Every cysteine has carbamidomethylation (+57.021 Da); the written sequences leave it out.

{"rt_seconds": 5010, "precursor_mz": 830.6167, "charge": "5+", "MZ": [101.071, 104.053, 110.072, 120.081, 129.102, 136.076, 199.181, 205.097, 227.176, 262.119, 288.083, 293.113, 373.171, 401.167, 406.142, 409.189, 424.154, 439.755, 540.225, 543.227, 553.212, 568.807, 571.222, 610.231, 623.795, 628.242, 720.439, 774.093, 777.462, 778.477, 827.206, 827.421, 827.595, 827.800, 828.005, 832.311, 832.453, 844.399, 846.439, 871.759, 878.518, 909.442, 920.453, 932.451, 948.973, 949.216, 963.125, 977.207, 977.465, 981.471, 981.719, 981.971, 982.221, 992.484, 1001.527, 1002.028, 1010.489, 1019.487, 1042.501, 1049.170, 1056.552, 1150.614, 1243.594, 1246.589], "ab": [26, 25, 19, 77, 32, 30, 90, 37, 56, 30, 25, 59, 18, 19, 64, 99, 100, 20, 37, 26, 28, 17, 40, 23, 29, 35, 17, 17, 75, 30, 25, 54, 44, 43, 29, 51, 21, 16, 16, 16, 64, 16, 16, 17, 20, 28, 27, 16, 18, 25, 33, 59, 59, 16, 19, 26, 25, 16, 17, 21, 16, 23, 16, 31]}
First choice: LLMNYEDKYYKEVQTVSEHIQNCLGSQTGGFAGIKK
Match confidence: possible, 60%
Lower-ranked matches: anything else - possible, 40%
Measured neutral mass: 4148.047 Da
Labelled peaks: 199.181 (a2), 120.081 (imm F), 777.462 (y8), 878.518 (y9), 227.176 (b2), 129.102 (y1-H2O), 136.076 (imm Y), 262.119 (internal-GGF), 101.071 (imm Q), 827.206 (precursor-NH3^5), 104.053 (imm M), 1150.614 (y12), 439.755 (y9++), 110.072 (imm H), 373.171 (internal-EDK), 720.439 (y7), 1019.487 (b25+++), 909.442 (b14++)

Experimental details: Biological source: Homo sapiens. Sample conditions: extract: whole proteome; method: triplex SILAC (light/medium/heavy), basic reversed-phase fractionation, Q Exactive; silac mix: light DMSO, medium lenalidomide 1 uM, heavy lenalidomide 10 uM; fraction: 07. The peptides come from proteins digested with trypsin. Fragmentation mode: HCD.